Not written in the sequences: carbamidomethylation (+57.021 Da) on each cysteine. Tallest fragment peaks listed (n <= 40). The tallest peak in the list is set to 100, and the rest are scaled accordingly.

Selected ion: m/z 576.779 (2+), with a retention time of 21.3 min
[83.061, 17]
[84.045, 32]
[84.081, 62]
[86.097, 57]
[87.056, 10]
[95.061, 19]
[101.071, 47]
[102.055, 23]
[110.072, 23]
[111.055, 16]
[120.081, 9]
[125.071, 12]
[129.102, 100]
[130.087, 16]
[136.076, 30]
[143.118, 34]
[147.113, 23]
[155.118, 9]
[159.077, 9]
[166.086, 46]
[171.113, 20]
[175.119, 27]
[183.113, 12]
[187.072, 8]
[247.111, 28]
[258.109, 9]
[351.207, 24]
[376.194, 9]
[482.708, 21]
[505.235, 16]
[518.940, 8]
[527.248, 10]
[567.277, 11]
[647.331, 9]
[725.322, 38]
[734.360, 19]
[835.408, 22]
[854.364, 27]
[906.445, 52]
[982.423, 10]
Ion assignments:
mz,ion
86.097,L/I immonium
175.119,y(1)
183.113,b(2)-CH4SO
247.111,b(2)
527.248,y(10)²⁺
647.331,y(6)
734.360,y(7)
835.408,y(8)
906.445,y(9)
Shortlist:
- VM(ox)ATSGCAAIR [0.99]
Modifications: oxidation on M2
Formula: C45H81N15O16S2
Bond coverage: 6 of 10
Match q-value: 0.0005

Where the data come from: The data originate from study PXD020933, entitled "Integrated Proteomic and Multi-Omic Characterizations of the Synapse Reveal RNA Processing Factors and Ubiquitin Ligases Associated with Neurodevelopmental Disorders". Organisms in this study: Homo sapiens and Mus musculus. Experimental condition: strain: hiPSC-derived induced neurons; material: induced neurons; time: 3 weeks; extract: postsynaptic density fraction. Protease for the digest: trypsin. For these measurements the instrument was Q Exactive and fragmentation was done by HCD.